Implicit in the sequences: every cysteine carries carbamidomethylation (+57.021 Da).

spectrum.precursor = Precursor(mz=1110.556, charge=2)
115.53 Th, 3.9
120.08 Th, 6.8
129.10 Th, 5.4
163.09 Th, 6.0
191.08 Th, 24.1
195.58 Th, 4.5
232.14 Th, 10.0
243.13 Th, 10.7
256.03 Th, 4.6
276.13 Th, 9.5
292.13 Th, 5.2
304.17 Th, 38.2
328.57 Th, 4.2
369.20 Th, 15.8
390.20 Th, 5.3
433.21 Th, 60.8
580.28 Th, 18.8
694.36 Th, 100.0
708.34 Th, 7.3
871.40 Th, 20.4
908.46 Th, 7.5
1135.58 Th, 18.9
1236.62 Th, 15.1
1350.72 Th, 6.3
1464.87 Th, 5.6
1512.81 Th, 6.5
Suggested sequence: [+43.0058]-FLEFQYLTGGLVDPEVHGR (prob. 90%)
Mods: carbamylation on the N-terminus
Elemental formula: C102H150N26O30
Calculated monoisotopic mass: 2219.1011 Da
Explained intensity: 90%
Backbone bonds with an ion: 12 of 18
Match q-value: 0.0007
Protein match: Desmoplakin (DSP, P15924)
Residues: 2726-2744
Observed mass: 2219.097 Da
Peak identities: imm. F = 120.08, a1 = 163.09, b1 = 191.08, y2 = 232.14, internal LE = 243.13, internal FQ = 276.13, internal QY = 292.13, b2 = 304.17, y3 = 369.20, internal LEF = 390.20, b3 = 433.21, b4 = 580.28, y6 = 694.36, b5 = 708.34, b6 = 871.40, y8 = 908.46, y11 = 1135.58, y12 = 1236.62

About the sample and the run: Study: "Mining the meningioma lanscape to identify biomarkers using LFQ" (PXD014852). Taxon: Homo sapiens. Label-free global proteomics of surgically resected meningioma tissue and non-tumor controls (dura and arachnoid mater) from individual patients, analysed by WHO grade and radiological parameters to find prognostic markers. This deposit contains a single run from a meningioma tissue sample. Experimental condition: material: brain tumor tissue; clinical group: meningioma. Peptides were produced with trypsin as the protease. The measurements used Q Exactive as the mass spectrometer and HCD for fragmentation.